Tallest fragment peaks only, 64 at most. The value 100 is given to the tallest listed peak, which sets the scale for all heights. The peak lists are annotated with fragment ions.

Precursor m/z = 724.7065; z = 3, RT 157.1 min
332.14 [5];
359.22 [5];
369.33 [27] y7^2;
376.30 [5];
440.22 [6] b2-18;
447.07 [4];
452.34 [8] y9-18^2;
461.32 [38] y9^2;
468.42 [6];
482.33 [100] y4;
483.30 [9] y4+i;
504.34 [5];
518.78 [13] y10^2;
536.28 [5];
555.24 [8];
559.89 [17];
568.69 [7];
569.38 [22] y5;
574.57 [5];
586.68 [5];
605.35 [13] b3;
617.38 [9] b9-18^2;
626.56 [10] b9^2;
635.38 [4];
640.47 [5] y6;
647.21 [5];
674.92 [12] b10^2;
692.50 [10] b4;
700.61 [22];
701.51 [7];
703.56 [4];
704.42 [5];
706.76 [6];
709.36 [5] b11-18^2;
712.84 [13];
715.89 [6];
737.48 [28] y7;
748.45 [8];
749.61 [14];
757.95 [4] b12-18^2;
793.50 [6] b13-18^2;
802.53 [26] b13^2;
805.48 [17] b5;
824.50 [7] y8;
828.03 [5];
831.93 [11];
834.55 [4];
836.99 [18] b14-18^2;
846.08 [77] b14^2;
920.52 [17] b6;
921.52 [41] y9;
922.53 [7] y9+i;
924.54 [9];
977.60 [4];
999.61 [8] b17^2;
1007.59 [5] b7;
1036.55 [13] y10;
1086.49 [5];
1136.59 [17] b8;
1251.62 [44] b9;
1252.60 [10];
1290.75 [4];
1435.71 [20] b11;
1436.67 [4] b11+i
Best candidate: (+229.16)-DLFSLDSEDPSPASPPLR, probability 99%
Formula: C93[13C]4H151N22[15N]O33
Monoisotopic mass: 2171.0949 Da
Intensity explained: 74%
Source protein: PAXIP1-associated glutamate-rich protein 1 (PAGR1, Q9BTK6)
Position in protein: 224-241
Protein's organism: Homo sapiens
Order taken from the database: D1-F3, P15-L17

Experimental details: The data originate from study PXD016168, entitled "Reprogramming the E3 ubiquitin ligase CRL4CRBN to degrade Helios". The origin of the sample is Homo sapiens. The sample: run type: fraction series; strain: Jurkat; material: cells; health: T-cell acute lymphoblastic leukemia cell line; time: 4 hours; tmt channels: vehicle (DMSO) x3, ALV1 1 µM, ALV2 1 µM; fraction: 7. Proteolytic enzyme: trypsin. The measurements used Orbitrap Fusion Lumos as the mass spectrometer and CID for fragmentation. Low-resolution MS/MS; allow 0.5 m/z on fragment masses.